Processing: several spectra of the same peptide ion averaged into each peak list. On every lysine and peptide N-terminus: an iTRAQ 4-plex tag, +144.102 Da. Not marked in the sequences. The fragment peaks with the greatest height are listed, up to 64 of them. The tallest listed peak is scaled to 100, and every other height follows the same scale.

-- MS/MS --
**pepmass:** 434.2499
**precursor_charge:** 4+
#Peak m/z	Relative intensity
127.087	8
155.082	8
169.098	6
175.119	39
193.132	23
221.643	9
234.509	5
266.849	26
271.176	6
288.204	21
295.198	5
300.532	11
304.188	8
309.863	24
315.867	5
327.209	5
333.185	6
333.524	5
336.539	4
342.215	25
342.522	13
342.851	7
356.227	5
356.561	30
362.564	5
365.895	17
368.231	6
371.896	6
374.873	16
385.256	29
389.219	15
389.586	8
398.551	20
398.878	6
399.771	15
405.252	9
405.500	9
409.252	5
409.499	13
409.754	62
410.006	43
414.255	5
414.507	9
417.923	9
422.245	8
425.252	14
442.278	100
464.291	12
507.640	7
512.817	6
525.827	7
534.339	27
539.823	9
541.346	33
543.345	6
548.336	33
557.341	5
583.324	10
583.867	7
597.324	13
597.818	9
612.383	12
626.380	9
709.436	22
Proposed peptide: RRKS(ph)EPAVGPLR - 99%
Calculated monoisotopic mass: 1732.9705 Da; Source protein: Sorbin and SH3 domain-containing protein 2 (Sorbs2, Q3UTJ2); Order taken from the database: R1-E5
Assignments: 127.087 [int. GP-CO]; 155.082 [int. GP]; 169.098 [int. PA]; 175.119 [y1]; 193.132 [y3++]; 221.643 [y4++]; 271.176 [y5++]; 288.204 [y2]; 342.522 [b5+++]; 342.851 [b5+++ M+1]; 368.231 [y3-NH3]; 374.873 [b6+++]; 385.256 [y3]; 398.551 [b7+++]; 399.771 [b4-H3PO4++]; 409.754 [prec-H3PO4++++]; 410.006 [prec-H3PO4++++ M+1]; 422.245 [int. PAVGP]; 425.252 [y4-NH3]; 442.278 [y4]; 464.291 [b5-H3PO4++]; 512.817 [b6-H3PO4++]; 541.346 [y5]; 548.336 [b7-H3PO4++]; 597.324 [b7++]; 597.818 [b7++ M+1]; 612.383 [y6]; 626.380 [b9-H3PO4++]; 709.436 [y7]

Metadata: Organism(s): Mus musculus. How were the ions fragmented? By HCD.